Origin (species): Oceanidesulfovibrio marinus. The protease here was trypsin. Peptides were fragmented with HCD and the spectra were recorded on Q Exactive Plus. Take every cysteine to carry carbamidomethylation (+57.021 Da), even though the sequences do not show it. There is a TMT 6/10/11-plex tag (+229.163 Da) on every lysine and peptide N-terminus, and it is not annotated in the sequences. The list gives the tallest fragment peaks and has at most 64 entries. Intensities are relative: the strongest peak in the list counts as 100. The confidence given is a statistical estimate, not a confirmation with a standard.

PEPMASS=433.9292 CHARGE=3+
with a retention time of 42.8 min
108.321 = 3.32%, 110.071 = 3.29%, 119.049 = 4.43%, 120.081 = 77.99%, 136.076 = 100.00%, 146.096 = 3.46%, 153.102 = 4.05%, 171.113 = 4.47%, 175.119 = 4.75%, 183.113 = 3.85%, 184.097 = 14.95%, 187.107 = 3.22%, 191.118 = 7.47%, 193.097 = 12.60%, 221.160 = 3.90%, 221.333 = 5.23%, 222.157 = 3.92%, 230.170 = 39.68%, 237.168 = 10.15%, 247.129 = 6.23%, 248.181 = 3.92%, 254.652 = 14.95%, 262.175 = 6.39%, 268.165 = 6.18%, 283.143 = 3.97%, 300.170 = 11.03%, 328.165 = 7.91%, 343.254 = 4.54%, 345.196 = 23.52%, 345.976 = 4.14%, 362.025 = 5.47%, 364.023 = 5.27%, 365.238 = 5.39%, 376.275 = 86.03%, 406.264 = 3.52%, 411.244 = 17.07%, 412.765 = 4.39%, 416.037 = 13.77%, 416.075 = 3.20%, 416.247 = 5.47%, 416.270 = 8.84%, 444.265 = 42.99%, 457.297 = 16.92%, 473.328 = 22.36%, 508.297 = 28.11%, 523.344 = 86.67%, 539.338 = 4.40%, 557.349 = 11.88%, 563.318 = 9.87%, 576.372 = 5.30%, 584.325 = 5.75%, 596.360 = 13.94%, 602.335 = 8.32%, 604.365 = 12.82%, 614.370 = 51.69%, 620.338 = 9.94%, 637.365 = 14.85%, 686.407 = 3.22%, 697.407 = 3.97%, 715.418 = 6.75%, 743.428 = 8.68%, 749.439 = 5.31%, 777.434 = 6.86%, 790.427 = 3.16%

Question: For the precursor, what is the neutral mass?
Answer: First m/z − 1.00728, then × 3: 1298.766 Da.

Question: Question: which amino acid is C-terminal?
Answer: Lysine (K).

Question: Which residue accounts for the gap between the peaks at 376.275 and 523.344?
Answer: That is a gap of 147.069, so it matches phenylalanine (F) (residue mass 147.068).

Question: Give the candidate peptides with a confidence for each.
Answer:
- DVIGYFK (confidence 99%)

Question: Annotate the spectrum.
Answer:
y1: 376.275
y2: 523.344
y2^2: 262.175
y3: 686.407
y4: 743.428
b1: 345.196
b2: 444.265
b3: 557.349
b4: 614.370
b5: 777.434
b3-H2O: 539.338
b4-H2O: 596.360
a2: 416.270
a5: 749.439
int. IG: 171.113
imm. F: 120.081
imm. Y: 136.076
tag ion: 230.170

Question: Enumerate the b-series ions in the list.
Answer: b1, b2, b3, b4 and b5.

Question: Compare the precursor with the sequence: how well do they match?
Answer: From the calculated m/z, 433.9286, an error of +1.3 ppm follows.

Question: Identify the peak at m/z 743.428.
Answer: Identity of m/z 743.428: y4 - the last 4 residues (GYFK), charge 1+.